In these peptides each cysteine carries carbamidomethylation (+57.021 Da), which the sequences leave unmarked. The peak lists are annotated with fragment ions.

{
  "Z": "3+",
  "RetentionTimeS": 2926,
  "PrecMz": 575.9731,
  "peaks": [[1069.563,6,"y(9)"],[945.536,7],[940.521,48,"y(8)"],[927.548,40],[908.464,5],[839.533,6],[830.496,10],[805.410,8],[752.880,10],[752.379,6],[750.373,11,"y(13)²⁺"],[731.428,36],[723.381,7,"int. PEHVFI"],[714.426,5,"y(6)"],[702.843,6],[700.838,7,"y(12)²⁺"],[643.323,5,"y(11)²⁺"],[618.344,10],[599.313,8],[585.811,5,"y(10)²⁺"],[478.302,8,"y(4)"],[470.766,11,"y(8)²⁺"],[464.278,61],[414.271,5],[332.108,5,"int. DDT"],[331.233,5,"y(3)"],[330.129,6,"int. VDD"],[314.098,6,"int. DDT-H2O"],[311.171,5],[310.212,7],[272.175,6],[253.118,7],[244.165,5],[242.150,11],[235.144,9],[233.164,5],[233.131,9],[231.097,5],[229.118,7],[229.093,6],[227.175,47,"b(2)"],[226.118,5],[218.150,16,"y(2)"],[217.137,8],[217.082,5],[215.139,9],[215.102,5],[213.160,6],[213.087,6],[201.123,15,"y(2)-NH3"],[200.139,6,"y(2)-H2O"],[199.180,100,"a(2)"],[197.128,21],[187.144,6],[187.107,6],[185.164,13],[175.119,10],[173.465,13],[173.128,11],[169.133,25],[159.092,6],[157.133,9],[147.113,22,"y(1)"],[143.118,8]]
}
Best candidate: LLVDDTEPEHVFIAK (very high)
Mods: none; Theoretical neutral mass: 1724.8985 Da; Precursor mass error: -0.6 ppm; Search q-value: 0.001; Neutral mass: 1724.897 Da; Specificity: one end was not made by the enzyme; Stretches of unproven order: P8-E9, H10-V11

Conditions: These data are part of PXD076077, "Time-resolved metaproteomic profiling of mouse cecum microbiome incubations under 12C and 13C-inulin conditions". Cleavage enzyme: trypsin. The fragmentation method was HCD, and the measurements were made on Orbitrap Fusion.